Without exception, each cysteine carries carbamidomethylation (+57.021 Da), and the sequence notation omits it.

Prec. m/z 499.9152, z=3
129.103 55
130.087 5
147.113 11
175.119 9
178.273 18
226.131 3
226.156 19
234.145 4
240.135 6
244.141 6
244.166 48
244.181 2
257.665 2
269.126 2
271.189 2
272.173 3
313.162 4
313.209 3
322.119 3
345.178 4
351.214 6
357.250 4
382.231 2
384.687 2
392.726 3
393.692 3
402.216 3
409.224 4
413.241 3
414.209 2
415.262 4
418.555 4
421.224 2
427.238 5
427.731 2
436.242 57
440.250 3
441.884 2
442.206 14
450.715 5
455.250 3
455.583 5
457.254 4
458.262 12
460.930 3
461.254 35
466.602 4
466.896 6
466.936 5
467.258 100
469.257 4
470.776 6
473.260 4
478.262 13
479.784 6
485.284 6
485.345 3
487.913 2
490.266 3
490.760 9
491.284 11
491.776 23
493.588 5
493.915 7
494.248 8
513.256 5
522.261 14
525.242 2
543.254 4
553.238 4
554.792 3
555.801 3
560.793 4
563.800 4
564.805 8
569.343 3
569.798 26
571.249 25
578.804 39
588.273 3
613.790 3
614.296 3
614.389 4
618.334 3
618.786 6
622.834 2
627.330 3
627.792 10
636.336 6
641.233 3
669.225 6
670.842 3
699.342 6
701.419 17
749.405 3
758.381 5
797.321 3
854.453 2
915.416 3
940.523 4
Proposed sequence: RS[+79.9663]SEEKSEKIPK, 0.85; or RSS[+79.9663]EEKSEKIPK, 0.15
Too few site-determining ions to place the modification firmly.
Intensity explained: 53%; Backbone bonds with an ion: 8 of 11; Precursor neutral mass: 1496.724 Da
Fragment annotation (top candidate): 129.103 -> y1-H2O; 130.087 -> y1-NH3; 147.113 -> y1; 226.131 -> b2-H3PO4; 226.156 -> y2-H2O; 244.166 -> y2; 313.162 -> b3-H3PO4; 345.178 -> internal EKS; 351.214 -> y6 2+; 357.250 -> y3; 393.692 -> b7-H3PO4 2+; 415.262 -> y7 2+; 442.206 -> b4-H3PO4; 458.262 -> internal SEKI; 467.258 -> precursor-H3PO4 3+; 470.776 -> y8-H2O 2+; 479.784 -> y8 2+; 485.345 -> y4; 493.915 -> precursor-H2O 3+; 494.248 -> precursor-H2O 3+ isotope; 522.261 -> b9-H3PO4 2+; 571.249 -> b9 2+; 578.804 -> b10-H3PO4 2+; 614.389 -> y5; 618.786 -> b10-H2O 2+; 627.330 -> b11-H3PO4 2+; 627.792 -> b10 2+; 641.233 -> a5; 669.225 -> b5; 699.342 -> b6-H3PO4; 701.419 -> y6; 797.321 -> b6; 915.416 -> b8-H3PO4

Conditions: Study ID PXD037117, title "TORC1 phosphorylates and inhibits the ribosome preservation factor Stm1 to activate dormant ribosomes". Organisms in this study: Saccharomyces cerevisiae and Homo sapiens. The sample: extract: phosphopeptides (Fe(III)-IMAC enrichment). These spectra were measured on Orbitrap Fusion Lumos.